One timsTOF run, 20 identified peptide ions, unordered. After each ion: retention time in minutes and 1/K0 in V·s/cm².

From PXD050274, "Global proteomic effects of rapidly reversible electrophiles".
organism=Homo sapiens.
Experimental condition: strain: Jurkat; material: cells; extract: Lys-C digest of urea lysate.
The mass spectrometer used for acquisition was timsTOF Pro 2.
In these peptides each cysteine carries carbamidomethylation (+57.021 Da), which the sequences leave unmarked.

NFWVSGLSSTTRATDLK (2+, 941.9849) RT 35.0 min; 1/K0 = 1.193
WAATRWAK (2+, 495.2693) RT 23.0 min; 1/K0 = 0.831
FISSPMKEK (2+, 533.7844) RT 20.6 min; 1/K0 = 0.882
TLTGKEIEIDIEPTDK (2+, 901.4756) RT 31.5 min; 1/K0 = 1.083
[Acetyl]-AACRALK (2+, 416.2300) RT 18.3 min; 1/K0 = 0.771
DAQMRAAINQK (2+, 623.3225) RT 17.7 min; 1/K0 = 0.929
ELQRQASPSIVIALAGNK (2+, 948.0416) RT 33.9 min; 1/K0 = 1.134
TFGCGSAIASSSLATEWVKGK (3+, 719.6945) RT 36.0 min; 1/K0 = 0.968
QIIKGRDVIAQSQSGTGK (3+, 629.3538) RT 19.4 min; 1/K0 = 0.874
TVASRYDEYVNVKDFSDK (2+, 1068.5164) RT 29.1 min; 1/K0 = 1.193
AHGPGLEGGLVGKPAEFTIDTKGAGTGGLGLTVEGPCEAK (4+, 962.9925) RT 35.9 min; 1/K0 = 1.163
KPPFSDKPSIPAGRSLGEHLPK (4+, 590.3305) RT 25.9 min; 1/K0 = 0.888
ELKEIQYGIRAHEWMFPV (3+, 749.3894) RT 40.4 min; 1/K0 = 0.981
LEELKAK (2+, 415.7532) RT 15.9 min; 1/K0 = 0.772
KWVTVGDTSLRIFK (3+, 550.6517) RT 34.1 min; 1/K0 = 0.850
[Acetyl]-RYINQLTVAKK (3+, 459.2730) RT 24.6 min; 1/K0 = 0.758
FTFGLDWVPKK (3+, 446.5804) RT 39.6 min; 1/K0 = 0.741
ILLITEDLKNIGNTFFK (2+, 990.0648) RT 48.6 min; 1/K0 = 1.231
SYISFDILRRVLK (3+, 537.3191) RT 42.4 min; 1/K0 = 0.773
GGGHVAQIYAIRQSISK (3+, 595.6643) RT 26.2 min; 1/K0 = 0.856